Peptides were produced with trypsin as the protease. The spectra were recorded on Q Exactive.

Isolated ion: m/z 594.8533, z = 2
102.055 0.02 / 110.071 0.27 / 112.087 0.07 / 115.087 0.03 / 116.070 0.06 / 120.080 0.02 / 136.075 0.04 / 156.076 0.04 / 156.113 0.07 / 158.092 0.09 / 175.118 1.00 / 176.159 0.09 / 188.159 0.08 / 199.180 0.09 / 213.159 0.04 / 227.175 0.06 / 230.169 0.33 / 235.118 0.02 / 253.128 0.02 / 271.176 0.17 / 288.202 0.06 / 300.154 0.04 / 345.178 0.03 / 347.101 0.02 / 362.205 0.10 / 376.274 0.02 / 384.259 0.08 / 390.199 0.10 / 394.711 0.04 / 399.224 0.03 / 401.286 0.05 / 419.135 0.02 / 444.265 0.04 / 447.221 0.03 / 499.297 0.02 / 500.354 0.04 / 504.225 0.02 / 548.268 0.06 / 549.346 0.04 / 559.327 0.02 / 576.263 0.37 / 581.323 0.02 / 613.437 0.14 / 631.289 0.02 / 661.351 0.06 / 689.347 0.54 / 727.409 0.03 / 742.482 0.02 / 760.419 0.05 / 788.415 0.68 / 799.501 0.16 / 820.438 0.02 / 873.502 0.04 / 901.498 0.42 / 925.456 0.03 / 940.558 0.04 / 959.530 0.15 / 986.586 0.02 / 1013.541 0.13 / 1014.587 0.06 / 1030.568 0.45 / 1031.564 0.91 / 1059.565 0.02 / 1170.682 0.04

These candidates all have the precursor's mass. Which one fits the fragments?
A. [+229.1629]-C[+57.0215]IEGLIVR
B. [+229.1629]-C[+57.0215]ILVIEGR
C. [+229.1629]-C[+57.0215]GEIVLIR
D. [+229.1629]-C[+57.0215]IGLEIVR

(C)
The matched b and y ions number 6 for A, 4 for B, 14 for C and 4 for D.

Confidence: high, 99%
Annotation:
- y1, 175.118
- b5, 788.415
- b4, 689.347
- b6, 901.498
- b3, 576.263
- tag ion, 230.169
- y2-NH3, 271.176
- y7, 799.501
- y5, 613.437
- b1, 390.199
- a1, 362.205
- y1-NH3, 158.092
- LI-CO internal, 199.180
- y3-NH3, 384.259
- Imm-R-NH3, 112.087
- a4, 661.351
- b7, 1014.587
- LI internal, 227.175
- y2, 288.202
- a3, 548.268
- a5, 760.419
- y3, 401.286
- y4, 500.354
- a6, 873.502
- GEI internal, 300.154
- IV internal, 213.159
- b2, 447.221
- GEIV internal, 399.224
- Imm-E, 102.055
- a7, 986.586
- y6, 742.482